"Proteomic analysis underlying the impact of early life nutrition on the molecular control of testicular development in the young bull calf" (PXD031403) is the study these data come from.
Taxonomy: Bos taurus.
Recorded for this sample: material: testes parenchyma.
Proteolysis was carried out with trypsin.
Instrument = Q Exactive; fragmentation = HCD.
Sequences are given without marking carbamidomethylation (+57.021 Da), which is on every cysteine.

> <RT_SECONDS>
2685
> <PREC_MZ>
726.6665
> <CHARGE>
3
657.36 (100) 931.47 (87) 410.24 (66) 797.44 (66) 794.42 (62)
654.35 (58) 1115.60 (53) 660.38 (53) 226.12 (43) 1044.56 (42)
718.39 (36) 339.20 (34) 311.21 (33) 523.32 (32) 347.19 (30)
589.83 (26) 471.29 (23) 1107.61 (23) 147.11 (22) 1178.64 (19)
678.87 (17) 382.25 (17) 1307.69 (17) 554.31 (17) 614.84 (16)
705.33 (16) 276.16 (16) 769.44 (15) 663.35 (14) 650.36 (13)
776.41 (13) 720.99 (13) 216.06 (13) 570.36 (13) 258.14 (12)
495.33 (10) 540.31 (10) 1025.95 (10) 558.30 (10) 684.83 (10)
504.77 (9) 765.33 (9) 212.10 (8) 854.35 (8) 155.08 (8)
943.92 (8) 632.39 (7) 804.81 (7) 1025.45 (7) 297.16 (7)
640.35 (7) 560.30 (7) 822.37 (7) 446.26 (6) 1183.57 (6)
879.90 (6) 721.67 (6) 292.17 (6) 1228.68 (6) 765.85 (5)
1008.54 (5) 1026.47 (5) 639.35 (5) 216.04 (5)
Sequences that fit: unidentified
Measured neutral mass: 2176.978 Da